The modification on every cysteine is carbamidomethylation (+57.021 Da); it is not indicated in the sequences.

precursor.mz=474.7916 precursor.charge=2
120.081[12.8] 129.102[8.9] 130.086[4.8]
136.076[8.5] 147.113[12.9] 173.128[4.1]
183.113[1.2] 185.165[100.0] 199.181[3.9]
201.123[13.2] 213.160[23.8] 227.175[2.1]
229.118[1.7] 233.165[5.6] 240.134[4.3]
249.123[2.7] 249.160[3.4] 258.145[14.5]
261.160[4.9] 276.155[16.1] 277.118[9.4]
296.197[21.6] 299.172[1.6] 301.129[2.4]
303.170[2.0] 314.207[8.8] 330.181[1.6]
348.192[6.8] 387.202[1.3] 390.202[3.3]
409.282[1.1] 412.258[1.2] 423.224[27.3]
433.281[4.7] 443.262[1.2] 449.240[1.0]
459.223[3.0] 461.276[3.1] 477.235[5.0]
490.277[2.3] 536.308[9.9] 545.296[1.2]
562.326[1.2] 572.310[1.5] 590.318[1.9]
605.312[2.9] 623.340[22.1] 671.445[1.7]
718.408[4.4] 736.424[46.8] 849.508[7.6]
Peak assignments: y1 = 147.113, y2 = 276.155, y3 = 423.224, y4 = 536.308, y5 = 623.340, y6 = 736.424, y7 = 849.508, b2 = 213.160, y1-H2O = 129.102, y1-NH3 = 130.086, y2-H2O = 258.145, y5-H2O(2+) = 303.170, y6-H2O = 718.408, a2 = 185.165, LS-CO internal = 173.128, LS-H2O internal = 183.113, IL-CO internal = 199.181, LS internal = 201.123, IL internal = 227.175, LF-CO internal = 233.165, FE-CO internal = 249.123, LF internal = 261.160, FE internal = 277.118, ILS-H2O internal = 296.197, ILS internal = 314.207, SLF-H2O internal = 330.181, SLF internal = 348.192, LFE internal = 390.202, LSLF internal = 461.276, SLFE internal = 477.235, Imm-F = 120.081
Sequence: VILSLFEK (prob. 99%)
Modified residues: none | Chemical formula: C46H77N9O12 | Calculated mass: 947.5692 Da | Precursor mass error: -0.5 ppm | Precursor neutral mass: 947.569 Da

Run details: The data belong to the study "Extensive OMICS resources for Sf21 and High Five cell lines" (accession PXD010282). Species listed for the study: Spodoptera frugiperda and Trichoplusia ni. Recorded for this sample: strain: Sf21; material: cells; extract: tryptic peptides, high pH reversed-phase prefractionated; method: MaxQuant Andromeda peak list, HCD FTMS. Cleavage enzyme: trypsin. Fragments with a clear isotope pattern were recalculated as singly charged ions.